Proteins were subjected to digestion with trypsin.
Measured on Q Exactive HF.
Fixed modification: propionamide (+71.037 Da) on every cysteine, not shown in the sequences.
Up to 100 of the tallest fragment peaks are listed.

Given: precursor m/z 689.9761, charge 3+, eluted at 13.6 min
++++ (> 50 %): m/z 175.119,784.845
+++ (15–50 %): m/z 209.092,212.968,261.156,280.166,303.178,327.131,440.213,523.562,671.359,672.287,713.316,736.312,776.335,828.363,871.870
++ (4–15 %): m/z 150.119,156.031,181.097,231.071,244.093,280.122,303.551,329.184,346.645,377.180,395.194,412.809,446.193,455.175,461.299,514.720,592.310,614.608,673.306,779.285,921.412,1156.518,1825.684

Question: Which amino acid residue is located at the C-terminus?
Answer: It is lysine (K).

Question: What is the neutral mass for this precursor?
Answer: Applying (m/z − 1.00728) × 3 yields 2066.906 Da.

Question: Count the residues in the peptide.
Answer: It contains 19 residues.

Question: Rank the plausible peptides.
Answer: EPVSSPGEEKEGEHADENK
Match confidence: 0.99

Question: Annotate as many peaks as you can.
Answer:
| m/z | ion |
|---|---|
| 784.845 | y14++ |
| 871.870 | y16++ |
| 828.363 | y15++ |
| 776.335 | y14-NH3++ |
| 261.156 | y2+ |
| 209.092 | b2-H2O+ |
| 736.312 | y13++ |
| 713.316 | y6+ |
| 921.412 | y17++ |
| 614.608 | y17+++ |
| 395.194 | b4-H2O+ |
| 1156.518 | y10+ |
| 514.720 | y9++ |
| 280.122 | y5-NH3++ |